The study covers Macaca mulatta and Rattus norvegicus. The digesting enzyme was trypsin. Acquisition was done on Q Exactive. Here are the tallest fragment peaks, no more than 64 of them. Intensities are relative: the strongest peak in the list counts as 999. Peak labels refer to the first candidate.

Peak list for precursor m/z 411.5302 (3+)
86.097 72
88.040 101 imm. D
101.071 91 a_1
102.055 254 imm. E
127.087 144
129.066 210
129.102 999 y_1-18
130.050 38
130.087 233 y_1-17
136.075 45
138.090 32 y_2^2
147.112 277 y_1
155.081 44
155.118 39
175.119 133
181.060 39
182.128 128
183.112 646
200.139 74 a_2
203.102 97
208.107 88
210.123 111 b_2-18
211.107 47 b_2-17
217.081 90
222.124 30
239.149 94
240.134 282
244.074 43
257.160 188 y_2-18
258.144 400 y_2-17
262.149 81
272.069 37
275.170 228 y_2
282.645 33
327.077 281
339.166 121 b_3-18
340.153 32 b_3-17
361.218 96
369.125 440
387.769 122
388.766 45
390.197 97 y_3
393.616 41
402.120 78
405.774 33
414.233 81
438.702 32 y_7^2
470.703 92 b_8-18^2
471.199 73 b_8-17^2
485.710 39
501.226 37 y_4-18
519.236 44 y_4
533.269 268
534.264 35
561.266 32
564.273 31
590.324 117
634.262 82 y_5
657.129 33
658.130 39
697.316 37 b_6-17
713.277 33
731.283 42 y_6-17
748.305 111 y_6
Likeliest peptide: QVEKNDEDQK - 0.99
Modifications: none | Mass error: +0.6 ppm | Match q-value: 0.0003 | Precursor neutral mass: 1231.569 Da | Residues the ladder does not order: Q1-E3